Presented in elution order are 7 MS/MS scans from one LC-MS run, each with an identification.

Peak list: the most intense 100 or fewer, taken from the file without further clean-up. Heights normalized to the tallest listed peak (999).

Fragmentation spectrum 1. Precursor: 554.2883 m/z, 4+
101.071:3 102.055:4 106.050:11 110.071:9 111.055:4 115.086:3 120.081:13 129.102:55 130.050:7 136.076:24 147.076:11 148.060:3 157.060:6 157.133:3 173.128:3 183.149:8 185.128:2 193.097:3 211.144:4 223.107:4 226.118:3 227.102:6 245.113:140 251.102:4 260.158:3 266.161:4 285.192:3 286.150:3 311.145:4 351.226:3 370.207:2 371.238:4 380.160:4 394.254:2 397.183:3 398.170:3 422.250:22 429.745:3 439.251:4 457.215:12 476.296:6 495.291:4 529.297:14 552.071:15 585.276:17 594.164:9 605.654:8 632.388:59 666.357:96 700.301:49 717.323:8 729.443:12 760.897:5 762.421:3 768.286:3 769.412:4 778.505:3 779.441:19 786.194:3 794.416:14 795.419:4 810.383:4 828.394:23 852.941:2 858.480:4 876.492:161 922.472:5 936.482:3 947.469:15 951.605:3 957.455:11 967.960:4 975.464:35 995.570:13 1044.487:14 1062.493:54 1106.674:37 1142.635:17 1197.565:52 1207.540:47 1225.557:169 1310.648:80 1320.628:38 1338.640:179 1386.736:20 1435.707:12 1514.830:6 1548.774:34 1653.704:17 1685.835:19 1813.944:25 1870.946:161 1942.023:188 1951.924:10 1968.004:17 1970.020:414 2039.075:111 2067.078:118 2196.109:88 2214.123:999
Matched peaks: 2214.123 (parent+), 1970.020 (b17+), 1942.023 (a17+), 1338.640 (b11+), 1225.557 (b10+), 1870.946 (b16+), 876.492 (y8+), 245.113 (y2+), 2067.078 (b18+), 2039.075 (a18+), 666.357 (y6+), 1310.648 (a11+), 632.388 (internal-PIHKGV), 1062.493 (b9+), 1197.565 (a10+), 700.301 (b6+), 1207.540 (b10-H2O+), 1320.628 (b11-H2O+), 975.464 (b8+), 1548.774 (b13+), 1813.944 (b15+), 136.076 (Imm-Y), 828.394 (b7+), 422.250 (internal-HKGV), 1386.736 (y12+), 779.441 (y7+), 1685.835 (b14+), 585.276 (b5+), 947.469 (a8+), 1044.487 (b9-H2O+), 529.297 (y5+), 120.081 (Imm-F), 1435.707 (b12+), 457.215 (b4+), 957.455 (b8-H2O+), 110.071 (Imm-H), 183.149 (internal-LP-CO), 130.050 (y1-H2O+), 1514.830 (y13+), 227.102 (y2-H2O+), 476.296 (internal-PIHK), 211.144 (internal-LP), 495.291 (y9++), 251.102 (internal-SY), 102.055 (Imm-E), 380.160 (internal-FSY-H2O), 266.161 (internal-HK), 223.107 (internal-SY-CO), 810.383 (b7-H2O+), 858.480 (y8-H2O+), 936.482 (y16++), 101.071 (Imm-Q), 762.421 (y7-NH3+), 429.745 (y8-H2O++), 398.170 (internal-FSY), 285.192 (internal-KGV), 286.150 (b2+), 148.060 (y1+)
ID: REGNQDKFSYLPIHKGVPE
Confidence: 0.99
Chemical formula: C99H152N28O30; Calculated monoisotopic mass: 2213.1229 Da; Mass error: +0.5 ppm; Bond coverage: 17 of 18; Protein's organism: Bos taurus

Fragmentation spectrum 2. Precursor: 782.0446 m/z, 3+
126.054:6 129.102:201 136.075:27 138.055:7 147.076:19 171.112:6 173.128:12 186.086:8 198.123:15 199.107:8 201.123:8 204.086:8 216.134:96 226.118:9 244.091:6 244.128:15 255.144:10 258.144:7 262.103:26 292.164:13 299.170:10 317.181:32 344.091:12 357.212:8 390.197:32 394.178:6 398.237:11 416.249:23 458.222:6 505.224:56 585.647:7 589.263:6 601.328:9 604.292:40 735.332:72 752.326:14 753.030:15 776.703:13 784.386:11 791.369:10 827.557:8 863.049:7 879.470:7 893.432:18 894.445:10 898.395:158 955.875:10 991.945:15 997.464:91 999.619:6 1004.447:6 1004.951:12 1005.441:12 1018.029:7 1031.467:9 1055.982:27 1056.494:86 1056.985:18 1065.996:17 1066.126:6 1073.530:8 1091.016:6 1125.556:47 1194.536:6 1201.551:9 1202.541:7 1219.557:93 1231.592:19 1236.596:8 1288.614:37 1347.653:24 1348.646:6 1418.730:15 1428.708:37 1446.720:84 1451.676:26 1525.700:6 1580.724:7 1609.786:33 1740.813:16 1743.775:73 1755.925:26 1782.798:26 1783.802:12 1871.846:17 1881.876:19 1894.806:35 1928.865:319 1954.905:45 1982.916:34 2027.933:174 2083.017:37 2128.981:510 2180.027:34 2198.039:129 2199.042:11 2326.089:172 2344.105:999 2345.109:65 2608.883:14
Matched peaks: 2344.105 (parent+), 2128.981 (y17+), 1928.865 (y15+), 2027.933 (y16+), 898.395 (y7+), 2198.039 (b18+), 216.134 (b2+), 1219.557 (b10+), 997.464 (y8+), 1056.494 (b9+), 1446.720 (b12+), 1743.775 (y13+), 735.332 (y6+), 2345.109 (parent+ iso1), 505.224 (y4+), 1125.556 (y9+), 1954.905 (b16+), 604.292 (y5+), 1288.614 (y10+), 1428.708 (b12-H2O+), 2083.017 (b17+), 2180.027 (b18-H2O+), 1609.786 (b13+), 390.197 (y3+), 317.181 (b3+), 136.075 (Imm-Y), 1055.982 (y17-H2O++), 1451.676 (y11+), 262.103 (y2+), 1347.653 (b11+), 416.249 (b4+), 147.076 (y1+), 893.432 (b8+), 1871.846 (y14+), 1740.813 (b14+), 1418.730 (a12+), 198.123 (b2-H2O+), 244.128 (internal-DK), 753.030 (y18+++), 292.164 (b6-H2O++), 173.128 (internal-TV-CO), 398.237 (b4-H2O+), 2199.042 (b18+ iso1), 299.170 (b3-H2O+), 1201.551 (b10-H2O+), 601.328 (b6+), 201.123 (internal-TV), 199.107 (b2-NH3+), 186.086 (internal-GQ), 1580.724 (y12+), 258.144 (internal-TVG), 458.222 (internal-VDKD), 394.178 (internal-VYM), 1348.646 (b11+ iso1), 244.091 (y2-H2O+), 1091.016 (b18-NH3++)
ID: SKTVGQYEYYKVYMVDKDQ
Confidence: 0.99
Chemical formula: C106H158N24O34S; Calculated monoisotopic mass: 2343.1093 Da; Mass error: +1.1 ppm; Bond coverage: 18 of 18; Protein's organism: Bos taurus

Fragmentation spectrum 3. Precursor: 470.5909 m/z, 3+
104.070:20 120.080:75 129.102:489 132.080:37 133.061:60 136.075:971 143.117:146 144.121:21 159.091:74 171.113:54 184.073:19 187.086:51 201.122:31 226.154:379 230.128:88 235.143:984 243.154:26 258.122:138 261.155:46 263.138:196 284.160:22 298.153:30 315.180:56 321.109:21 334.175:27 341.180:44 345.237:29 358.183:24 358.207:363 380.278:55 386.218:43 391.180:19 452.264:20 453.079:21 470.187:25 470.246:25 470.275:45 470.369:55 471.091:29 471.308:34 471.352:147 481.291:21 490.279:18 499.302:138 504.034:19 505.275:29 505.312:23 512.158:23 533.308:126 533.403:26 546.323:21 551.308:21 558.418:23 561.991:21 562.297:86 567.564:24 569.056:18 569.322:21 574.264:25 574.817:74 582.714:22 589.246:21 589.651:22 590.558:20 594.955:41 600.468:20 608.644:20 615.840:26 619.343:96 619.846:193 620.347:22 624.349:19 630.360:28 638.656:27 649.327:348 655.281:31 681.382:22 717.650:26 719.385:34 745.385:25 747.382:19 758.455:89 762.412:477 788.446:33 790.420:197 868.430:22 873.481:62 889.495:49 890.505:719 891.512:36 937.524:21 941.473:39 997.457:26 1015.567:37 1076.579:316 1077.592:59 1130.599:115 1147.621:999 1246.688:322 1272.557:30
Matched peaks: 1147.621 (y10+), 235.143 (a2+), 136.075 (Imm-Y), 890.505 (y8+), 762.412 (y7+), 226.154 (internal-PK), 358.207 (y3+), 649.327 (y6+), 1246.688 (y11+), 1076.579 (y9+), 263.138 (b2+), 143.117 (internal-VA-CO), 499.302 (internal-AWKI), 258.122 (internal-AW), 1130.599 (y10-NH3+), 230.128 (internal-AW-CO), 562.297 (y5+), 120.080 (Imm-F), 159.091 (Imm-W), 873.481 (y8-NH3+), 133.061 (y1+), 1077.592 (y9+ iso1), 315.180 (internal-WK), 171.113 (internal-VA), 261.155 (y2+), 341.180 (y3-NH3+), 386.218 (internal-AWK), 891.512 (y8+ iso1), 201.122 (internal-IS), 505.275 (y4+), 334.175 (b3+), 745.385 (y7-NH3+), 144.121 (internal-VA-CO iso1)
ID: YVAWKISGFPKN
Confidence: 0.99
Chemical formula: C69H100N16O16; Calculated monoisotopic mass: 1408.7503 Da; Mass error: +0.4 ppm; Bond coverage: 11 of 11

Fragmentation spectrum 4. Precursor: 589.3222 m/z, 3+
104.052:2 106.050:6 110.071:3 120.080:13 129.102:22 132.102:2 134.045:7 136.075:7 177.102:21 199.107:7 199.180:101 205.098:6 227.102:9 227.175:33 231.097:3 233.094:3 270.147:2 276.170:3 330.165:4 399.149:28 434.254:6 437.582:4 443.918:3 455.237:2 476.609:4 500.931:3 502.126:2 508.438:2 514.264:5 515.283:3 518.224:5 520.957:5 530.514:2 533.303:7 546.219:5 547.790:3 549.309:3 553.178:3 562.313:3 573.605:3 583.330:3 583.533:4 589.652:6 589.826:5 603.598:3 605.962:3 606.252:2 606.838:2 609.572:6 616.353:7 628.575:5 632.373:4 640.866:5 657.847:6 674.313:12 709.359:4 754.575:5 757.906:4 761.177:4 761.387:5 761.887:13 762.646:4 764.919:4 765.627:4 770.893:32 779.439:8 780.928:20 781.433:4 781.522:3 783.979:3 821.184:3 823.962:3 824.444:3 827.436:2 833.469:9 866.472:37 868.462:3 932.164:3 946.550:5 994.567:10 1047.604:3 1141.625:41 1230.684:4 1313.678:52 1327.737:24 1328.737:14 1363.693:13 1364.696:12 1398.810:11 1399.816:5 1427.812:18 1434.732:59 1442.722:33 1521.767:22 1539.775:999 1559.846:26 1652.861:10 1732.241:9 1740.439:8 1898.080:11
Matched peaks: 1539.775 (y14+), 199.180 (a2+), 1313.678 (y12+), 1141.625 (y10+), 866.472 (y8+), 227.175 (b2+), 1442.722 (y13+), 399.149 (internal-PEGD), 1521.767 (y14-H2O+), 120.080 (Imm-F), 674.313 (internal-PEGDFK), 994.567 (y9+), 1652.861 (y15+), 227.102 (internal-PE), 779.439 (y7+), 533.303 (y5+), 199.107 (internal-PE-CO), 106.050 (y1+), 546.219 (internal-PEGDF), 761.387 (y14-H2O++), 632.373 (y6+), 562.313 (y10-H2O++), 276.170 (internal-FK)
ID: IIPEGDFKSFVRVTAS
Confidence: 0.90
Chemical formula: C81H128N20O24; Calculated monoisotopic mass: 1764.9410 Da; Mass error: +2.1 ppm; Bond coverage: 11 of 15

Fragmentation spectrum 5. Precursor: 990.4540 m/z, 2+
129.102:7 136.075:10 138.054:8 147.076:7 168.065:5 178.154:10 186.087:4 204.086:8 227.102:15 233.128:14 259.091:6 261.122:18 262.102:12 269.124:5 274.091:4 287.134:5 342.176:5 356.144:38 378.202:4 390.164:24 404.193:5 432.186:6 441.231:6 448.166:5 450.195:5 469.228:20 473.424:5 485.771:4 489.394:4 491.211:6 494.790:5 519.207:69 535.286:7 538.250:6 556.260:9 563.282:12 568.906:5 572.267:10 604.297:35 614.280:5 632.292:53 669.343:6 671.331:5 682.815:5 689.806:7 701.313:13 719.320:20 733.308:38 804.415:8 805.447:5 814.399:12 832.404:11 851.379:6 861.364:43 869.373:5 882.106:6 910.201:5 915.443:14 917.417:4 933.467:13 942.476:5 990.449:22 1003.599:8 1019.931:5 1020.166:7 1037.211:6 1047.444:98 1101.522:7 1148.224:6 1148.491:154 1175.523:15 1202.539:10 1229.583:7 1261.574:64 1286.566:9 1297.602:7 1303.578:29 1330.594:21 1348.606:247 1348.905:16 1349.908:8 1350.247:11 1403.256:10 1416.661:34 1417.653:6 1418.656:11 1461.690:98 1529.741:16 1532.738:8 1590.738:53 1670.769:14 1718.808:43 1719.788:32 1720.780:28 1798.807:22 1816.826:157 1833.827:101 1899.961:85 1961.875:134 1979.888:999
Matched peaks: 1979.888 (parent+), 1348.606 (y11+), 1816.826 (y15+), 1148.491 (y9+), 1833.827 (b15+), 1047.444 (y8+), 1461.690 (y12+), 519.207 (b4+), 1261.574 (y10+), 632.292 (b5+), 1590.738 (y13+), 1718.808 (b14+), 861.364 (y7+), 733.308 (y6+), 356.144 (internal-PEE), 604.297 (a5+), 1719.788 (y14+), 1720.780 (y14+ iso1), 390.164 (b3+), 990.449 (parent++), 1798.807 (y15-H2O+), 1330.594 (y11-H2O+), 719.320 (b6+), 469.228 (internal-PEEI), 261.122 (b2+), 227.102 (internal-PE), 233.128 (a2+), 915.443 (b8-H2O+), 701.313 (b6-H2O+), 814.399 (b7-H2O+), 262.102 (y2+), 832.404 (b7+), 136.075 (Imm-Y), 556.260 (internal-PEEIS), 804.415 (a7+), 1532.738 (b12+), 1101.522 (b9-H2O+), 1229.583 (b10-H2O+), 147.076 (y1+), 259.091 (internal-EE), 491.211 (a4+), 851.379 (b14-NH3++), 669.343 (internal-PEEISL), 448.166 (y4+), 614.280 (b5-H2O+), 917.417 (b15++)
ID: YPEEISLTWQREGEDQ
Confidence: 0.99
Chemical formula: C86H126N22O32; Calculated monoisotopic mass: 1978.8908 Da; Mass error: +1.3 ppm; Bond coverage: 13 of 15

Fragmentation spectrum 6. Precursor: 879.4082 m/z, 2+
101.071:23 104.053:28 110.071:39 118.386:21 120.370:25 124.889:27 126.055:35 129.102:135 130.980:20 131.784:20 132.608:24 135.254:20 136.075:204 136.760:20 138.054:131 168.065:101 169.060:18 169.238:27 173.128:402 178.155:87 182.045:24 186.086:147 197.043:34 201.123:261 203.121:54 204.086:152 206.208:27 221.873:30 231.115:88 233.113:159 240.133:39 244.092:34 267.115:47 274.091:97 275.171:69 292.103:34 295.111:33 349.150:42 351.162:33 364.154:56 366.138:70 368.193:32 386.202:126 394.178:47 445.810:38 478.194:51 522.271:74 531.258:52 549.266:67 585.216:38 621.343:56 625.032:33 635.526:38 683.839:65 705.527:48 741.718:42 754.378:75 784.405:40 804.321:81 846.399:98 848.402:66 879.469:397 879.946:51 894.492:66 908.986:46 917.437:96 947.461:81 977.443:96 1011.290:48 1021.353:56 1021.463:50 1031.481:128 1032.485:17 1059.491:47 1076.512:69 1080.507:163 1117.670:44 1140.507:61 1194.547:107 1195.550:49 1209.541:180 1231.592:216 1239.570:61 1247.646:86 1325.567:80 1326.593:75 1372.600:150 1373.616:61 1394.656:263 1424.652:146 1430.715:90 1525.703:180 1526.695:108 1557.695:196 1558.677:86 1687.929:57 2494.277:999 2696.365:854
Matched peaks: 173.128 (a2+), 1394.656 (b11+), 201.123 (b2+), 1231.592 (b10+), 136.075 (Imm-Y), 1557.695 (y12+), 1525.703 (b12+), 1209.541 (y9+), 1080.507 (y8+), 233.113 (y2+), 1372.600 (y10+), 386.202 (b4+), 1526.695 (b12+ iso1), 917.437 (y7+), 754.378 (y6+), 522.271 (internal-KVYM), 549.266 (b5+), 364.154 (y3+), 531.258 (b5-H2O+), 478.194 (internal-GQYE), 394.178 (internal-VYM), 349.150 (internal-GQY), 240.133 (b3-H2O+), 368.193 (b4-H2O+), 104.053 (Imm-M), 101.071 (Imm-Q)
ID: TVGQYEYYKVYMVD
Confidence: 0.99
Chemical formula: C82H116N16O25S; Calculated monoisotopic mass: 1756.8018 Da; Mass error: +0.0 ppm; Bond coverage: 9 of 13; Protein's organism: Bos taurus

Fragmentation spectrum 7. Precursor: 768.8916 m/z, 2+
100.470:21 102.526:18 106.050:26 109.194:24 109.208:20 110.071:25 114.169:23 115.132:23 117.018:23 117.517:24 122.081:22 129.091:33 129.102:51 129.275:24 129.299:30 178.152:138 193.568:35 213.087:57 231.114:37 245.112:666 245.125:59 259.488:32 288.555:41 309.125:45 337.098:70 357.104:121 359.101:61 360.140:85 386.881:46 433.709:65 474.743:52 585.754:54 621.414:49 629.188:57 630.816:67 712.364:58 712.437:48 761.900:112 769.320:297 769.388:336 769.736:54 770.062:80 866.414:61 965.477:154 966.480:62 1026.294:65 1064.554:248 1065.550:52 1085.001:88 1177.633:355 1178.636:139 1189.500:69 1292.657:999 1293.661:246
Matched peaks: 1292.657 (b11+), 245.112 (y2+), 1177.633 (b10+), 1064.554 (b9+), 1293.661 (b11+ iso1), 965.477 (b8+), 1178.636 (b10+ iso1), 360.140 (y3+), 433.709 (b7++), 966.480 (b8+ iso1), 866.414 (b7+), 213.087 (internal-DP), 1065.550 (b9+ iso1)
ID: DFRAFQTVVLDPE
Confidence: 0.90
Chemical formula: C70H105N17O22; Calculated monoisotopic mass: 1535.7620 Da; Mass error: +4.3 ppm; Bond coverage: 5 of 12; Protein's organism: Bos taurus

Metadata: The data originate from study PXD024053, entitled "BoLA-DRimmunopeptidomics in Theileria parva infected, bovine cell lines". The sample was sourced from Bos taurus. Cell lysis, BoLA-I depletion then BoLA-DR immunoaffinity capture (ILA-21), acid elution, RP-HPLC fractionation with odd/even pooling; nanoLC-MS/MS on PepMap C18, HCD top20 on Orbitrap Fusion Lumos or Q Exactive HF-X. The peptides were measured without protease digestion.